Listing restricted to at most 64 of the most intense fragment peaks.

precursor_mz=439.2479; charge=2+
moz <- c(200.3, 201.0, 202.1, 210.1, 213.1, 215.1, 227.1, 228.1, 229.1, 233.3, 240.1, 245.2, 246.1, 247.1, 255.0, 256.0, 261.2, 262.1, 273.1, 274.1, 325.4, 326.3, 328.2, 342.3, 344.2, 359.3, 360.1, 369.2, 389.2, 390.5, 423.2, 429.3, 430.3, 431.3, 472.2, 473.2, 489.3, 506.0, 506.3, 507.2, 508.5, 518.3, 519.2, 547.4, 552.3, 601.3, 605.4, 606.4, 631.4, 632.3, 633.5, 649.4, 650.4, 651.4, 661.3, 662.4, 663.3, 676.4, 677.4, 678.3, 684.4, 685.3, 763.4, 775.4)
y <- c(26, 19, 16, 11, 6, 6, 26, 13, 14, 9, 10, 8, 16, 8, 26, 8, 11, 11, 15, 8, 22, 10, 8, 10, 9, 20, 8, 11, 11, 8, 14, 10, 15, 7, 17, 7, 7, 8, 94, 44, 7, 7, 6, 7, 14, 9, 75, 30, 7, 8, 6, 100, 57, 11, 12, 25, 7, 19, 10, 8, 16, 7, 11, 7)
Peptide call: GGSAVFIAR, 99%
Monoisotopic mass: 876.4818 Da
Precursor error: -0.6 ppm
Intensity explained: 37%
Backbone bonds with an ion: 6 of 8
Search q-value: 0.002
Measured neutral mass: 876.481 Da
Specificity: one end was not made by the enzyme
Order not shown by the fragments: A8-R9
Fragment annotation:
mz,ion
202.1,b3
229.1,y2-17
246.1,y2
255.0,b4-18
273.1,b4
342.3,y3-17
359.3,y3
430.3,p-18^2
489.3,y4-17
506.3,y4
519.2,b6
605.4,y5
606.4,y5+i
632.3,b7
676.4,y6
677.4,y6+i
763.4,y7

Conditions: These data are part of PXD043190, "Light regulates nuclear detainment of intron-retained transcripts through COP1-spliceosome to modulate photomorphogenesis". Sample: Arabidopsis thaliana. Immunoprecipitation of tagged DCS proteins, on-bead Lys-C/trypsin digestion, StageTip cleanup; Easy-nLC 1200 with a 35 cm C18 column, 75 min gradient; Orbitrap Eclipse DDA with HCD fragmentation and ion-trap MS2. Experimental condition: genotype: DCS6 overexpression (YFP tag); treatment: immunoprecipitation bait DCS6 (YFP tag). Proteolysis: trypsin. Fragmentation = HCD. Expect fragment mass errors of up to 0.5 m/z.